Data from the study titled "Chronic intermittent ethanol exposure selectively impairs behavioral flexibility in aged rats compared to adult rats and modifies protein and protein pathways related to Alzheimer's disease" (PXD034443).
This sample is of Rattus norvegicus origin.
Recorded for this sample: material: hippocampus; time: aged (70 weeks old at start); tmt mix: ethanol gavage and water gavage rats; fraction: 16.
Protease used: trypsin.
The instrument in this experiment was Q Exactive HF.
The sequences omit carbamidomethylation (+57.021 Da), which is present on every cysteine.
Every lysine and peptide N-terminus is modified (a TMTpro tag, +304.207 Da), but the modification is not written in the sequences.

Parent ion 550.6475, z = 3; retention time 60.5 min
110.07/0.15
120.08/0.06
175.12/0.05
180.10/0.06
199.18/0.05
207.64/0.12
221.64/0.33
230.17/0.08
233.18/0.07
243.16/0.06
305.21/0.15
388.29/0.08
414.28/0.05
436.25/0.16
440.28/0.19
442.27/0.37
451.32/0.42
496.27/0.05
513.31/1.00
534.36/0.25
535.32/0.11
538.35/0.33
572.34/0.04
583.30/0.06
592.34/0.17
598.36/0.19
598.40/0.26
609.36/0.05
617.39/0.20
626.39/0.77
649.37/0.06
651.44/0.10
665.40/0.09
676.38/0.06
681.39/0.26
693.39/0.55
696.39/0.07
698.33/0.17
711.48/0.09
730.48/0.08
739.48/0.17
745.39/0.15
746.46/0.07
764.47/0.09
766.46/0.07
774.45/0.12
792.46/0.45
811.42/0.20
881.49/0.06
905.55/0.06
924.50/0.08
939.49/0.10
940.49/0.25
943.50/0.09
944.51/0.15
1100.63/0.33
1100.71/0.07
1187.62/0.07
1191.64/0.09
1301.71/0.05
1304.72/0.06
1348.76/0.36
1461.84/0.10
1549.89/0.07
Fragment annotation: 693.39 b4, 792.46 b5, 451.32 y1, 681.39 y3-CH4SO, 534.36 y2-CH4SO, 598.36 y2, 592.34 b3, 436.25 b1, 745.39 y3, 305.21 cleaved tag, 774.45 b5-H2O, 535.32 b2, 665.40 a4, 764.47 a5, 905.55 b6
Plausible peptides: {"MVGTVIM(+15.99)M(+15.99)K": "99%"}
Modifications: oxidation on M7 and oxidation on M8 | Chemical formula: C59[13C]14H130N12[15N]4O19S3 | Calculated monoisotopic mass: 1648.9211 Da | Mass error: -0.3 ppm | Intensity explained: 30% | Cleavages seen: 8 of 8 | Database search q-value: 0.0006 | Precursor neutral mass: 1648.921 Da | Residues the ladder does not order: none